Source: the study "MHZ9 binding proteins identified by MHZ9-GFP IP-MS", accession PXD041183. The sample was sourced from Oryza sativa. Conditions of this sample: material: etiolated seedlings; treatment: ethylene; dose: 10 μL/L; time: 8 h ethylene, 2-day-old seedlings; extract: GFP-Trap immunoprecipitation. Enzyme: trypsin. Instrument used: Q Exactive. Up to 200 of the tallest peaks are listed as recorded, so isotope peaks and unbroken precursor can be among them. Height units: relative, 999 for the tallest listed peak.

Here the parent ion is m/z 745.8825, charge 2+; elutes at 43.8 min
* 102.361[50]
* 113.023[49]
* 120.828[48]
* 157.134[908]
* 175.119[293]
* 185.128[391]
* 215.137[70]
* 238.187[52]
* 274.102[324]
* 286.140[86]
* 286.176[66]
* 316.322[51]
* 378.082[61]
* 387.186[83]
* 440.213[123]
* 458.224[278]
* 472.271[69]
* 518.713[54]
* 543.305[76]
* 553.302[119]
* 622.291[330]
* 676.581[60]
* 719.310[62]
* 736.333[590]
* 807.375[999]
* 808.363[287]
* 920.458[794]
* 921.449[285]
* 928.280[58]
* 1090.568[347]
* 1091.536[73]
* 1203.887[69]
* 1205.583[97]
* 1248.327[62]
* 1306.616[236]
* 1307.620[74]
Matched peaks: 157.13 a2, 175.12 y1, 185.13 b2, 215.14 internal-IT, 274.10 internal-TDG, 286.14 internal-DGL, 286.18 b3, 387.19 internal-ITDG, 440.21 b5-H2O, 458.22 b5, 553.30 b6-H2O, 622.29 y5, 719.31 y6-NH3, 736.33 y6, 807.38 y7, 920.46 y8, 1090.57 y10, 1205.58 y11
Hits:
- AITDGLLANGNFER (confidence 0.99)
Formula: C64H103N19O22 | Theoretical neutral mass: 1489.7525 Da | Cleavages seen: 9 of 13 | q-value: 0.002 | Protein: DUF642 domain-containing protein (OsJ_05823, B9F3X8) | Residues: 26-39 | Organism: Oryza sativa | Observed mass: 1489.750 Da | Residues whose order the peaks leave open: A1-I2, G10-E13